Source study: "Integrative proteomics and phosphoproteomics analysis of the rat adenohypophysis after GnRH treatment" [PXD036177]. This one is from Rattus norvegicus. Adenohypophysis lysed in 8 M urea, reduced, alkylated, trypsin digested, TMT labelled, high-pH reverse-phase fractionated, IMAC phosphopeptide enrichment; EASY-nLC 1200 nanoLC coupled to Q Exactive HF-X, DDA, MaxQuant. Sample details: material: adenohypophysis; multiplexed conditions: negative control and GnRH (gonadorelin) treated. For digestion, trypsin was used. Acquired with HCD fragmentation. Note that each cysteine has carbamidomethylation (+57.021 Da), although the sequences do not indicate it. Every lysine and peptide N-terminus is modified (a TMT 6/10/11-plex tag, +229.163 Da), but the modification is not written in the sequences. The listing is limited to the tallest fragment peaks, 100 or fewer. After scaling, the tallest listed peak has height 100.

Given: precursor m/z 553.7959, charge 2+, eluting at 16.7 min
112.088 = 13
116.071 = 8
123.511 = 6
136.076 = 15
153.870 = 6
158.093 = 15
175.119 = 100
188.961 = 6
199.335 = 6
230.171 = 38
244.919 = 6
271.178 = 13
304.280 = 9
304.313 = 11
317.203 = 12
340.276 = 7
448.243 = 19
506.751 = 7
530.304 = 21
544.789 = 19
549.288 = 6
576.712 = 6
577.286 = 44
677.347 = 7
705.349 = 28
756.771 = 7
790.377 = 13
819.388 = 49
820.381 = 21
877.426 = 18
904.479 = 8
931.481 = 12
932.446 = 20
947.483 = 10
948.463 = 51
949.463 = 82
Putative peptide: SMEQNLR
Chance of being right: 0.98
Runners-up: -
Modifications: only the fixed ones
Monoisotopic mass: 1105.5753 Da
Precursor mass error: +1.8 ppm
Explained intensity: 54%
Taxon: Rattus norvegicus
Precursor neutral mass: 1105.577 Da
Order not fixed by the main ion series: none
Ions assigned: 112.088 (imm R-NH3) | 158.093 (y1-NH3) | 175.119 (y1) | 230.171 (tag ion) | 271.178 (y2-NH3) | 317.203 (b1) | 448.243 (b2) | 530.304 (y4) | 544.789 (precursor-H2O++) | 549.288 (a3) | 577.286 (b3) | 677.347 (a4) | 705.349 (b4) | 819.388 (b5)